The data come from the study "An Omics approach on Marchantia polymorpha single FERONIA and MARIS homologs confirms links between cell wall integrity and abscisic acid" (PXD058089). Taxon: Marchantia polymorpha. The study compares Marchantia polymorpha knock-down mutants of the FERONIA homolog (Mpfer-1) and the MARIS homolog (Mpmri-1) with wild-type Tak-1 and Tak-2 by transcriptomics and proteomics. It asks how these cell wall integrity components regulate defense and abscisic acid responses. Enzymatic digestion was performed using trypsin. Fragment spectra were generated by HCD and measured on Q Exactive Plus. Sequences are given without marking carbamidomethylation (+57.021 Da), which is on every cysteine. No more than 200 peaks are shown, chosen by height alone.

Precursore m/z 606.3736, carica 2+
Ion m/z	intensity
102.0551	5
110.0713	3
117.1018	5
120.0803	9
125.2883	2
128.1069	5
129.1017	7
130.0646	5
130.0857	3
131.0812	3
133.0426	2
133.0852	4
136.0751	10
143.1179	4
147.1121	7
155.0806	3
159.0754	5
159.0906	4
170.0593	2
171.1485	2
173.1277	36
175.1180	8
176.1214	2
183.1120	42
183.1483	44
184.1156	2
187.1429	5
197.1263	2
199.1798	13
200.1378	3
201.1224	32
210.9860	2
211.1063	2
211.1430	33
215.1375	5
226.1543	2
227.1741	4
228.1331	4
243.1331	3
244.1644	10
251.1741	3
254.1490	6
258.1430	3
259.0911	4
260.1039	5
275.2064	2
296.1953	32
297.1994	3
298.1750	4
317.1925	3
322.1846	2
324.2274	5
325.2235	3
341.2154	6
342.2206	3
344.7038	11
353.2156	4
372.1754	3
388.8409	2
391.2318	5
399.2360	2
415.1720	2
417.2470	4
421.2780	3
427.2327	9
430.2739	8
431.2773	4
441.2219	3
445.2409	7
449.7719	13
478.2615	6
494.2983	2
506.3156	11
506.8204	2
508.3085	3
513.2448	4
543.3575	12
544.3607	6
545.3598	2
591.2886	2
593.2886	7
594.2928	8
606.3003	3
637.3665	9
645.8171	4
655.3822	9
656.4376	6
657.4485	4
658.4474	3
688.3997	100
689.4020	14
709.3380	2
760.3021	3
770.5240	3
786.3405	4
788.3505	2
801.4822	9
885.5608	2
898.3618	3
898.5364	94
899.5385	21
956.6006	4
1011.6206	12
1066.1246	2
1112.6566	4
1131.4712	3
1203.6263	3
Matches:
- VTLPIPLSFPK (0.99)
Mass error: +0.1 ppm
Share of listed intensity explained: 68%
Backbone bonds with an ion: 9 of 10
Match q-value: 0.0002
Taxon: Marchantia polymorpha
Precursor neutral mass: 1210.733 Da
Residues whose order the peaks leave open: P6-L7
Assignments: imm. F (120.0803), y(1)-H2O (129.1017), y(1)-NH3 (130.0857), y(1) (147.1121), a(2) (173.1277), b(2)-H2O (183.1120), int. LP-CO (183.1483), b(2)-H2O isotope (184.1156), int. TL-CO (187.1429), int. TL-H2O (197.1263), b(2) (201.1224), int. LP (211.1430), int. TL (215.1375), y(2)-H2O (226.1543), y(2) (244.1644), b(3)-H2O (296.1953), b(3)-H2O isotope (297.1994), int. PLS (298.1750), int. LPI (324.2274), y(6)(2+) (344.7038), y(3) (391.2318), int. LPIP (421.2780), int. PLSF (445.2409), y(8)(2+) (449.7719), y(4) (478.2615), y(9)(2+) (506.3156), y(9)(2+) isotope (506.8204), int. PIPLS (508.3085), int. PIPLSF (655.3822), y(6) (688.3997), y(6) isotope (689.4020), y(7) (801.4822), y(8) (898.5364), y(8) isotope (899.5385), y(9) (1011.6206), y(10) (1112.6566)